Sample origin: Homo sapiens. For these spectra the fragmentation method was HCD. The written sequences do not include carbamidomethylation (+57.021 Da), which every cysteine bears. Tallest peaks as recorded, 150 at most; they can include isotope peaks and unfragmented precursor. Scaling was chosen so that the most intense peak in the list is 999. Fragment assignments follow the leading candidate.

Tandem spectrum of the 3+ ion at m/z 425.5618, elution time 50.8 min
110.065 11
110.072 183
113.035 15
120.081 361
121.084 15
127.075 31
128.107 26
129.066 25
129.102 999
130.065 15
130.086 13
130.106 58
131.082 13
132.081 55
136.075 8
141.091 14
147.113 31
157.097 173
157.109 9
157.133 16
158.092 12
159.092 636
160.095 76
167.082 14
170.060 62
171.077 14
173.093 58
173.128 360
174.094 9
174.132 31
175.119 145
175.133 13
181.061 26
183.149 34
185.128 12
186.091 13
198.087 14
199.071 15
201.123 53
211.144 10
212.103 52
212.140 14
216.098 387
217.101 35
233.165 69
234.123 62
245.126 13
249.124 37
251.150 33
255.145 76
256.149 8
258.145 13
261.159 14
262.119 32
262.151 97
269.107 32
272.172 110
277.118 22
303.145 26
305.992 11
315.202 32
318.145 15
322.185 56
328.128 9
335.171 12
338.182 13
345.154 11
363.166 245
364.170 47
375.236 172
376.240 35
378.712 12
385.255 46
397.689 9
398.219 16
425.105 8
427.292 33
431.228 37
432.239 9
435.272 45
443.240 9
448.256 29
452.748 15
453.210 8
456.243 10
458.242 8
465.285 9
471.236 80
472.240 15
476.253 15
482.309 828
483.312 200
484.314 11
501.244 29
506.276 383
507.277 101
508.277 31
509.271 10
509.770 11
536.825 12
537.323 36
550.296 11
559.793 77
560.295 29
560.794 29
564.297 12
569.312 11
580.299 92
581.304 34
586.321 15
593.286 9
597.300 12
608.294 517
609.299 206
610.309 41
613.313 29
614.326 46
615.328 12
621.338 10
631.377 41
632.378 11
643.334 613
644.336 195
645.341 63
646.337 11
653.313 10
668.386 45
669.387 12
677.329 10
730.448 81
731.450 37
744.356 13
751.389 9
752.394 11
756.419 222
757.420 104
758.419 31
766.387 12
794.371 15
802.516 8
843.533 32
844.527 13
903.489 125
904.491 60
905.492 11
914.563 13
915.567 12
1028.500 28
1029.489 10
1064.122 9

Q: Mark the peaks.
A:
a_2 129.102
y_5 643.334
int(TN) 216.098
y_4 506.276
imm(F) 120.081
int(VT-CO) 173.128
int(TNF) 363.166
y_6 756.419
y_5 iso1 644.336
imm(H) 110.072
b_2 157.097
y_3 375.236
y_1 175.119
y_7 903.489
y_6 iso1 757.420
y_4 iso1 507.277
y_2 262.151
y_9++ 559.793
int(FI-CO) 233.165
y_5 iso2 645.341
int(NF-CO) 234.123
y_7 iso1 904.491
a_2 iso1 130.106
int(VT) 201.123
int(TNF) iso1 364.170
b_6-H2O 614.326
int(TN) iso1 217.101
y_3 iso1 376.240
int(IH) 251.150
int(NF) 262.119
int(HM) 269.107
int(VT-CO) iso1 174.132
y_6 iso2 758.419
y_4 iso2 508.277
y_9++ iso1 560.295
b_5-H2O 501.244
y_9++ iso2 560.794
int(FIH) 398.219
int(TNFI) 476.253
imm(F) iso1 121.084
int(TN-H2O) 198.087
int(FI) 261.159
b_3 258.145
y_2-NH3 245.126
y_1-NH3 158.092
y_6++ 378.712
b_6-H2O iso1 615.328
int(TNF-H2O) 345.154
y_7 iso2 905.492
y_8++ iso1 509.770
y_8++ 509.271
y_7-H2O++ 443.240
y_1-H2O 157.109
b_7-H2O 751.389

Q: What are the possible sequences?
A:
1. GVTNFIHMLSR [secure, 99%]